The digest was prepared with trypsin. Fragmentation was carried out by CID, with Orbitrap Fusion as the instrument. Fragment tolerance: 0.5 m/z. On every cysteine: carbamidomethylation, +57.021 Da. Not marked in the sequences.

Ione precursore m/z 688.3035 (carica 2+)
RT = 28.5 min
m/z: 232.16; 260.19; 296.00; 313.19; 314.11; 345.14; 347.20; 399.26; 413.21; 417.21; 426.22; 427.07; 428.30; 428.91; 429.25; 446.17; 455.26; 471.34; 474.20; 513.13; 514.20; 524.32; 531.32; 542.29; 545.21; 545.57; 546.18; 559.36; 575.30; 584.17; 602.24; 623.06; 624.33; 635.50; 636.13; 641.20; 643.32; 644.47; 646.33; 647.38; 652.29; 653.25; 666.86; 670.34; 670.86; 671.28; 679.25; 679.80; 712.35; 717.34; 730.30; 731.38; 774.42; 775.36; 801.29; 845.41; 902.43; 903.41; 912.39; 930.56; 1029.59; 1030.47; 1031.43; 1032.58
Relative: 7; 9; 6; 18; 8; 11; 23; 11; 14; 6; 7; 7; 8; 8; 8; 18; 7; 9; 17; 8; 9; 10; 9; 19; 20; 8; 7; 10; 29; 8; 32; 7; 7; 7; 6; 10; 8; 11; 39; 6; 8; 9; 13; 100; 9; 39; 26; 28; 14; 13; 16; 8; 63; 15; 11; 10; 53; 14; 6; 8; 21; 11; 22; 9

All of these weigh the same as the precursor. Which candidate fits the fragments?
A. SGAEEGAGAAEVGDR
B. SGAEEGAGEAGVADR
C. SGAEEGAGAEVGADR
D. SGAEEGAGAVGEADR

Answer: A, SGAEEGAGAAEVGDR.

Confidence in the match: 0.99
Marked peaks: y(8) = 774.42, y(10) = 902.43, y(6) = 646.33, b(7) = 602.24, y(5) = 575.30, precursor-18(2+) = 679.25, y(3) = 347.20, y(11) = 1031.43, b(12) = 1029.59, y(4) or a(5) = 446.17, b(5) = 474.20, b(9) = 730.30, y(8)+i = 775.36, y(10)+i = 903.41, b(9)-18 = 712.35, y(7) = 717.34, b(4) = 345.14, b(12)+i = 1030.47, b(10) = 801.29, b(8)-18 = 641.20, y(9) = 845.41, y(11)+i = 1032.58, b(6) = 531.32, y(4)-17 = 429.25, b(9)+i = 731.38, b(7)-18 = 584.17, b(6)-18 = 513.13, y(6)+i = 647.38, b(11)-18 = 912.39